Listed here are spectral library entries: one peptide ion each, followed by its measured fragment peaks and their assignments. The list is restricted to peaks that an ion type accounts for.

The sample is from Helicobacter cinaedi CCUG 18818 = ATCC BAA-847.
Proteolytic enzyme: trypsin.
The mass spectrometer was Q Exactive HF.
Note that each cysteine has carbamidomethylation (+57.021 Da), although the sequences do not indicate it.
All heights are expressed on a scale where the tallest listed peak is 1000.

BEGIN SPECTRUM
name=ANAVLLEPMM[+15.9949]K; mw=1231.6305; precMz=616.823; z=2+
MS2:
(104.05) 110 <imm(M)>
(129.10) 891 <y1-H2O>
(130.09) 198 <y1-NH3>
(147.11) 390 <y1>
(169.06) 188 <b2-NH3>
(186.09) 1000 <b2>
(257.12) 923 <b3>
(285.16) 127 <NAV internal>
(294.15) 101 <y2>
(339.17) 108 <b4-NH3>
(398.24) 159 <NAVL internal>
(458.24) 687 <y4-CH4SO>
(522.24) 981 <y4>
(633.28) 177 <y5-H2O>
(651.28) 118 <y5>
(700.36) 218 <y6-CH4SO>
(764.37) 238 <y6>
(813.45) 393 <y7-CH4SO>
(877.45) 328 <y7>
(912.52) 115 <y8-CH4SO>
END SPECTRUM
Match confidence: 0.90
Alternative assignments: ANAVLLEPM[+15.9949]MK (0.05)

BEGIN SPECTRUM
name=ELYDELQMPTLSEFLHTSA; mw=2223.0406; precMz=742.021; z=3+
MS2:
(101.07) 156 <imm(Q)>
(102.06) 122 <a1>
(104.05) 389 <imm(M)>
(110.07) 460 <imm(H)>
(120.08) 428 <imm(F)>
(136.08) 1000 <imm(Y)>
(171.11) 304 <PT-CO internal>
(181.10) 280 <PT-H2O internal>
(199.11) 180 <PT internal>
(201.12) 118 <LS internal>
(215.14) 666 <a2>
(225.12) 127 <b2-H2O>
(239.11) 292 <HT internal>
(242.15) 402 <LQ internal>
(243.13) 174 <b2>
(245.08) 520 <DE internal>
(251.10) 158 <YD-CO internal>
(251.15) 334 <LH internal>
(279.10) 527 <YD internal>
(352.20) 125 <LHT internal>
(353.18) 164 <ELQ-H2O internal>
(371.19) 166 <ELQ internal>
(388.19) 162 <b3-H2O>
(397.18) 424 <y4-H2O>
(408.14) 407 <YDE internal>
(415.19) 595 <y4>
(499.27) 140 <FLHT internal>
(503.22) 181 <b4-H2O>
(528.27) 209 <y5>
(632.25) 233 <b5-H2O>
(650.27) 164 <b5>
(675.33) 382 <y6>
(745.34) 178 <b6-H2O>
(763.34) 188 <b6>
(873.40) 297 <b7-H2O>
(891.41) 588 <b7>
(1004.49) 194 <y9>
(1105.55) 202 <y10>
(1184.60) 267 <y11-H2O>
(1202.61) 316 <y11>
END SPECTRUM
Match confidence: 0.99

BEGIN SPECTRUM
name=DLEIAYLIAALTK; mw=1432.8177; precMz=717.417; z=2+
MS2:
(102.06) 38 <imm(E)>
(129.10) 37 <y1-H2O>
(136.08) 68 <imm(Y)>
(147.11) 48 <y1>
(185.13) 37 <IA internal>
(197.13) 36 <LT-H2O internal>
(201.12) 1000 <a2>
(207.11) 27 <AY-CO internal>
(215.14) 119 <LT internal>
(225.12) 20 <LE-H2O internal>
(229.12) 671 <b2>
(230.15) 28 <y2-H2O>
(235.11) 46 <AY internal>
(243.13) 96 <LE internal>
(248.16) 135 <y2>
(256.17) 56 <IAA internal>
(277.15) 42 <YL internal>
(296.16) 31 <EIA-H2O internal>
(298.21) 28 <LIA internal>
(314.17) 34 <EIA internal>
(330.17) 37 <a3>
(340.15) 33 <b3-H2O>
(348.19) 122 <IAY internal>
(357.21) 32 <AALT internal>
(358.16) 571 <b3>
(361.24) 117 <y3>
(369.25) 75 <LIAA internal>
(390.24) 26 <YLI internal>
(432.28) 172 <y4>
(461.28) 89 <IAYL internal>
(471.25) 83 <b4>
(477.23) 20 <EIAY internal>
(503.32) 221 <y5>
(542.28) 55 <b5>
(616.40) 204 <y6>
(705.34) 34 <b6>
(729.49) 189 <y7>
(892.55) 283 <y8>
(963.59) 415 <y9>
(1076.67) 157 <y10>
(1205.71) 62 <y11>
END SPECTRUM
Match confidence: 0.99